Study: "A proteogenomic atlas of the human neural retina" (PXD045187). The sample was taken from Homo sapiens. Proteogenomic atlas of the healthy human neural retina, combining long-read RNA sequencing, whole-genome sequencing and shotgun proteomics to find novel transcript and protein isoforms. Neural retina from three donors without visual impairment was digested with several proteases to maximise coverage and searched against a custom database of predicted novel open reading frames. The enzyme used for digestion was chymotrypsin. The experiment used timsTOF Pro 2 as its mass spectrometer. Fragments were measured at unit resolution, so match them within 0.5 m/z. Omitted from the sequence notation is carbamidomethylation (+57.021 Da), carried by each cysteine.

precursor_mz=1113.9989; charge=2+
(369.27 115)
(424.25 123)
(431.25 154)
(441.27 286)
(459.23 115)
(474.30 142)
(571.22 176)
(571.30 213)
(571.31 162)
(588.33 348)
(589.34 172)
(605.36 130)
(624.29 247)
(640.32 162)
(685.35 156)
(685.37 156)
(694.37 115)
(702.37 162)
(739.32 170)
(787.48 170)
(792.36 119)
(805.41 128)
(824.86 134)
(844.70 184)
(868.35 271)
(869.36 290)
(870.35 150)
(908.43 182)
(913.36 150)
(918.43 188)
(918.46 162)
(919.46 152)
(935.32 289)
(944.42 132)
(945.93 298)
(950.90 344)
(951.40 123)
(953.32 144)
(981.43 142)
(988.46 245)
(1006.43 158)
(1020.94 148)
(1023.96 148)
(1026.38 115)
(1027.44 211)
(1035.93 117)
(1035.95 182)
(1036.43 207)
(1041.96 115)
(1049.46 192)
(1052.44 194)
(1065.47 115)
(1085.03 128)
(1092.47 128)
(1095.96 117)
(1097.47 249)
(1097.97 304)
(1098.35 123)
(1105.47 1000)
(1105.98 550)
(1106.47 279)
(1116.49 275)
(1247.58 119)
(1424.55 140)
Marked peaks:
- b5-NH3, 424.25
- b5, 441.27
- b6-NH3, 571.30
- b6, 588.33
- b6 13C, 589.34
- y5, 624.29
- b7-NH3, 685.35
- b7, 702.37
- y6, 739.32
- y7, 868.35
- b9, 918.43
- y16 2+, 950.90
- y8, 981.43
- y18 2+, 1035.95
- y9, 1052.44
- prec-H2O 2+, 1105.47
- prec-NH3 2+, 1105.98
- y12, 1424.55
Peptide call: VGGLNFNTDEQALEDHFSSF - secure, 99%
Molecular formula: C98H139N25O35; Theoretical neutral mass: 2225.9865 Da; Bonds covered: 12 of 19; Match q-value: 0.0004; Species: Homo sapiens; Order taken from the database: V1-G2, G3-L4, E10-Q11, H16-F20